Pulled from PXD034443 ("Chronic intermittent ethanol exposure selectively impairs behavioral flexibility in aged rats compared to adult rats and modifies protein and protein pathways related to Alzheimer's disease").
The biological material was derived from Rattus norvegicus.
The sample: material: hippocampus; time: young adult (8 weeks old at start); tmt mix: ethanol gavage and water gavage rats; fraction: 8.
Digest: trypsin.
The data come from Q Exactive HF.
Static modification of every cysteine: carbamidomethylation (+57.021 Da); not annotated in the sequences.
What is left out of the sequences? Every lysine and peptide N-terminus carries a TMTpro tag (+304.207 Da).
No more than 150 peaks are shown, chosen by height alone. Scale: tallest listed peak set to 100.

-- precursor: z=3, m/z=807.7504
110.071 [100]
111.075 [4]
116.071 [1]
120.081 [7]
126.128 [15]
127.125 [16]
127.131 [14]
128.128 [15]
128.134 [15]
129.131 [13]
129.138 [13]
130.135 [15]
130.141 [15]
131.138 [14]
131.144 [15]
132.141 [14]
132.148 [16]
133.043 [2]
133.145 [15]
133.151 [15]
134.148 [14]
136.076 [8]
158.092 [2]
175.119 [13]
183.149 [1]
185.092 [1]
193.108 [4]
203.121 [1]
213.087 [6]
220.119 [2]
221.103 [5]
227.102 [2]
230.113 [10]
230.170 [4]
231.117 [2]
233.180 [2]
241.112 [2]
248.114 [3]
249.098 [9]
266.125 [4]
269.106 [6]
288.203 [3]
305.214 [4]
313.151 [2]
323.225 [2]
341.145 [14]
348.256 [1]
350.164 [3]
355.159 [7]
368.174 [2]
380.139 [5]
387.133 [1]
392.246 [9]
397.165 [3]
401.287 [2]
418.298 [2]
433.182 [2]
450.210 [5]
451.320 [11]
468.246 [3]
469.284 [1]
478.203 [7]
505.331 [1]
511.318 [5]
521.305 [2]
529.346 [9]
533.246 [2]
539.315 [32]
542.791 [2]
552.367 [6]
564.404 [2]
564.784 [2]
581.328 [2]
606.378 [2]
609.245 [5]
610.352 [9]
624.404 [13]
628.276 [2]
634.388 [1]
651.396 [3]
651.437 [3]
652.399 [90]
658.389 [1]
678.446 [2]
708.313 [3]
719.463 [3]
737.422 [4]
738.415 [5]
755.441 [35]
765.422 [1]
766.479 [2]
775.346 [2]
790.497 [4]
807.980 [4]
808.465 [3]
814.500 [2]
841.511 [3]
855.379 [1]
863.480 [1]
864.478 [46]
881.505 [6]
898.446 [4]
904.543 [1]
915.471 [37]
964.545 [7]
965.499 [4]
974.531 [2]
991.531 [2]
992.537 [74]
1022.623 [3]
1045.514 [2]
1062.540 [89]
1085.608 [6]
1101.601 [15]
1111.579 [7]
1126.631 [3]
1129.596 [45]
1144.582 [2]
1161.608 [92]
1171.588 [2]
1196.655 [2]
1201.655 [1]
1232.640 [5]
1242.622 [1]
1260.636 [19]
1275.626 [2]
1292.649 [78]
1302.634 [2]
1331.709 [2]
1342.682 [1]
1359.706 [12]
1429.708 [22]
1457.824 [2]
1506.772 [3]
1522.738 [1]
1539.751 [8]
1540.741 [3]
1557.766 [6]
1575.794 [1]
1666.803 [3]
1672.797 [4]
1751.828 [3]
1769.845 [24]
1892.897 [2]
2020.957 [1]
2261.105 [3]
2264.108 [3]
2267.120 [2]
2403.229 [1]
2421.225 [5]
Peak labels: 175.119 y1, 288.203 y2, 401.287 y3, 529.346 y4, 658.389 y5, 755.441 y6, 915.471 y7, 1062.540 y8, 1161.608 y9, 1292.649 y10, 1429.708 y11, 1557.766 y12, 1672.797 y13, 1769.845 y14, 392.246 b1, 539.315 b2, 652.399 b3, 864.478 b5, 992.537 b6, 1129.596 b7, 1260.636 b8, 1359.706 b9, 1506.772 b10, 1666.803 b11, 1892.897 b13, 2020.957 b14, 158.092 y1-NH3, 738.415 y6-NH3, 898.446 y7-NH3, 1045.514 y8-NH3, 1144.582 y9-NH3, 1275.626 y10-NH3, 1539.751 y12-H2O, 1751.828 y14-H2O, 521.305 b2-H2O, 634.388 b3-H2O, 974.531 b6-H2O, 1111.579 b7-H2O, 1242.622 b8-H2O, 1342.682 b9-NH3, 511.318 a2, 624.404 a3, 964.545 a6, 1101.601 a7, 1232.640 a8, 1331.709 a9, 2421.225 prec, 185.092 int. PD-CO, 203.121 int. MV-CO, 213.087 int. PD, 227.102 int. PE, 231.117 int. MV, 241.112 int. HM-CO, 266.125 int. QH, 269.106 int. HM, 341.145 int. PDQ, 355.159 int. PEQ, 368.174 int. HMV, 387.133 int. CPE, 397.165 int. QHM, 468.246 int. PEQL, 478.203 int. PDQH, 581.328 int. PEQLL, 609.245 int. PDQHM, 708.313 int. PDQHMV, 110.071 Imm-H, 120.081 Imm-F, 133.043 Imm-C(cam), 305.214 cleaved tag, 126.128 reporter ion, 127.125 reporter ion, 127.131 reporter ion, 128.128 reporter ion, 128.134 reporter ion, 129.131 reporter ion, 129.138 reporter ion, 130.135 reporter ion, 130.141 reporter ion, 131.138 reporter ion, 131.144 reporter ion, 132.141 reporter ion, 132.148 reporter ion, 133.145 reporter ion, 133.151 reporter ion, 134.148 reporter ion, 111.075 Imm-H 13C, 1540.741 y12-H2O 13C
Candidate sequences:
  SFIPDQHMVFCPEQLLR: 99%
Elemental formula: C103[13C]7H170N26[15N]2O29S2; Calculated mass: 2420.2305 Da; Backbone bonds with an ion: 16 of 16; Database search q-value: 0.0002; Order taken from the database: none